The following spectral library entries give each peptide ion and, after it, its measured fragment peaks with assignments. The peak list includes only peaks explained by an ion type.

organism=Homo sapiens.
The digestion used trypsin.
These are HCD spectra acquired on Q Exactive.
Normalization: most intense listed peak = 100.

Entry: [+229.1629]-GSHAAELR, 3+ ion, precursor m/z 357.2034
mass=102.055;height=4 <E immonium>
mass=110.072;height=100 <H immonium>
mass=115.087;height=7 <internal AA-CO>
mass=143.082;height=2 <internal AA>
mass=158.093;height=8 <y1-NH3>
mass=175.119;height=17 <y1>
mass=201.087;height=4 <internal AE>
mass=230.170;height=16 <whole tag>
mass=256.145;height=9 <b3²⁺>
mass=287.192;height=7 <b1>
mass=288.204;height=12 <y2>
mass=291.664;height=2 <b4²⁺>
mass=346.229;height=8 <a2>
mass=374.224;height=15 <b2>
mass=417.246;height=2 <y3>
mass=483.290;height=4 <a3>
mass=488.284;height=8 <y4>
mass=511.284;height=4 <b3>
mass=559.319;height=9 <y5>
Estimated confidence: confident, 99%

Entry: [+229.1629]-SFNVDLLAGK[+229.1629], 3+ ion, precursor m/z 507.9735
mass=120.081;height=7 <F immonium>
mass=157.133;height=4 <internal LA-CO>
mass=185.128;height=2 <internal LA>
mass=215.102;height=3 <internal VD>
mass=230.169;height=21 <whole tag>
mass=317.201;height=6 <b1>
mass=376.275;height=15 <y1>
mass=433.296;height=58 <y2>
mass=436.276;height=3 <a2>
mass=464.270;height=11 <b2>
mass=504.333;height=64 <y3>
mass=550.318;height=3 <a3>
mass=578.312;height=42 <b3>
mass=617.417;height=14 <y4>
mass=649.385;height=3 <a4>
mass=677.381;height=10 <b4>
mass=730.500;height=2 <y5>
mass=775.383;height=2 <b5-NH3>
mass=792.407;height=100 <b5>
mass=877.497;height=3 <a6>
mass=905.491;height=15 <b6>
Estimated confidence: confident, 99%

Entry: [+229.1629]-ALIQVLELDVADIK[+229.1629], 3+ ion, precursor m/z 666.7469
mass=101.071;height=11 <Q immonium>
mass=102.055;height=7 <E immonium>
mass=185.164;height=4 <internal VL-CO>
mass=187.107;height=7 <internal DV-CO>
mass=201.122;height=3 <internal LD-CO>
mass=213.158;height=5 <internal VL>
mass=215.101;height=5 <internal DV>
mass=215.138;height=9 <internal LE-CO>
mass=225.122;height=7 <internal LE-H2O>
mass=229.117;height=6 <internal LD>
mass=230.168;height=17 <whole tag>
mass=243.132;height=18 <internal LE>
mass=286.138;height=4 <internal DVA>
mass=301.205;height=7 <b1>
mass=340.148;height=7 <internal ELD-H2O>
mass=342.200;height=4 <internal VLE>
mass=358.158;height=5 <internal ELD>
mass=376.274;height=53 <y1>
mass=414.289;height=24 <b2>
mass=471.242;height=4 <internal LELD>
mass=489.357;height=55 <y2>
mass=527.373;height=41 <b3>
mass=604.383;height=38 <y3>
mass=627.436;height=5 <a4>
mass=655.430;height=100 <b4>
mass=675.420;height=43 <y4>
mass=726.503;height=6 <a5>
mass=754.498;height=85 <b5>
mass=774.488;height=12 <y5>
mass=867.582;height=19 <b6>
mass=889.514;height=12 <y6>
mass=996.623;height=19 <b7>
mass=1002.596;height=4 <y7>
mass=1224.734;height=7 <b9>
Estimated confidence: confident, 99%